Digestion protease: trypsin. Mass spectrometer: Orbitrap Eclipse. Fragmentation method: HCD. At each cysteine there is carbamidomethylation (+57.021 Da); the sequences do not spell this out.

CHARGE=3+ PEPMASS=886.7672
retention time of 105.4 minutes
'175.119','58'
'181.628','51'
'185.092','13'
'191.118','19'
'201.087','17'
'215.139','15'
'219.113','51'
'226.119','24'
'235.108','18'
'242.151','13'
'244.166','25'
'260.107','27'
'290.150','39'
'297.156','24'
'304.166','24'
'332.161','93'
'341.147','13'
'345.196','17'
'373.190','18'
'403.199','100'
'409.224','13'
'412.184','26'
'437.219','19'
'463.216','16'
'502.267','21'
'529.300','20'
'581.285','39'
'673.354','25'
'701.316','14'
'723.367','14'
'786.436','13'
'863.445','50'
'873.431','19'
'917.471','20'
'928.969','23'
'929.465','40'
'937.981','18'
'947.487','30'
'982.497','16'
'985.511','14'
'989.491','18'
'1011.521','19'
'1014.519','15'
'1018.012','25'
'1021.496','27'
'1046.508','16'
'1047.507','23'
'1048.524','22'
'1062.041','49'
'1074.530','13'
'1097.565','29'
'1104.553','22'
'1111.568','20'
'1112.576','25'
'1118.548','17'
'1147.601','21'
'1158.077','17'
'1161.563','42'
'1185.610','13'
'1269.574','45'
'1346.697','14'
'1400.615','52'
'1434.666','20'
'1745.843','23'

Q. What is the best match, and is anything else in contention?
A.
1) [Acetyl]-AAFAVDPQAPTLGSEPM[Oxidation]MLGSPTSPK, 0.90
2) [Acetyl]-AAFAVDPQAPTLGSEPMM[Oxidation]LGSPTSPK, 0.10
Same sequence; the site is what is uncertain.

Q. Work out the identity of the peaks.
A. 185.09 is b2, 244.17 is y2, 290.15 is internal AFA, 297.16 is internal PQA, 304.17 is a3, 332.16 is b3, 341.15 is internal DPQ, 403.20 is b4, 412.18 is internal DPQA, 502.27 is b5, 529.30 is y5, 581.29 is y11(2+), 673.35 is y7, 786.44 is y8, 873.43 is y17(2+), 917.47 is y9, 1021.50 is y20(2+), 1046.51 is y10-18, 1097.57 is y11-64, 1161.56 is y11, 1434.67 is y14, 1745.84 is y17